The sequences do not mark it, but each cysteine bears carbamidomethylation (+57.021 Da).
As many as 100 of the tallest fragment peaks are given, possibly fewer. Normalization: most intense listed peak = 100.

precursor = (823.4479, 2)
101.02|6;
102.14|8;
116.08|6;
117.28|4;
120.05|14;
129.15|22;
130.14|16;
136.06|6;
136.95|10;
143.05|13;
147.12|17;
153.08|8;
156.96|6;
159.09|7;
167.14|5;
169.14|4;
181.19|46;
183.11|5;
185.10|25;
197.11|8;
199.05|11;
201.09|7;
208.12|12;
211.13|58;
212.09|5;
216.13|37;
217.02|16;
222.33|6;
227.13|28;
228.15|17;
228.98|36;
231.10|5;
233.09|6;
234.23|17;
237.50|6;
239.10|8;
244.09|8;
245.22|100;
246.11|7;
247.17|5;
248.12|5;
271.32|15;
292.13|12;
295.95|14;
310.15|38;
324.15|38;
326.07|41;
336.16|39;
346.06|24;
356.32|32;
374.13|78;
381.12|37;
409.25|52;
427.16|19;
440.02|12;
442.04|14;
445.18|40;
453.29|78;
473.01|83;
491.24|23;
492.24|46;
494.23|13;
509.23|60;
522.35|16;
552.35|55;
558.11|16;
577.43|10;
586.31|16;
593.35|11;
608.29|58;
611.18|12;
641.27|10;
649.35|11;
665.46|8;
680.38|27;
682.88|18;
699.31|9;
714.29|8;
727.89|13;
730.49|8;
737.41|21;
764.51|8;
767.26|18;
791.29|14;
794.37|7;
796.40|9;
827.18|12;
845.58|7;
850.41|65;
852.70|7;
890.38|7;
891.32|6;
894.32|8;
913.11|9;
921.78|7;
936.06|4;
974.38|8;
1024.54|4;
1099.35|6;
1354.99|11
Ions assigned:
129.15 → y1-H2O
147.12 → y1
216.13 → y2-H2O
227.13 → b2-H2O
234.23 → y2
245.22 → b2
346.06 → a3
374.13 → b3
381.12 → y3
445.18 → a4
491.24 → y4-H2O
492.24 → y4-NH3
509.23 → y4
586.31 → b5
608.29 → y5
737.41 → y6
796.40 → b7
850.41 → y7
Peptide call: M[Oxidation]PEVIPILEVQFSK [98%]
Formula: C76H124N16O22S; Theoretical neutral mass: 1644.8797 Da; Explained intensity: 35%; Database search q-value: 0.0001; Neutral mass: 1644.881 Da

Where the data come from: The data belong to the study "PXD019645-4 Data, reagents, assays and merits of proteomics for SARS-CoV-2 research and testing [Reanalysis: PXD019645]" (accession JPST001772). The protease used was trypsin. The data come from Orbitrap Fusion Lumos. Expect fragment mass errors of up to 0.5 m/z.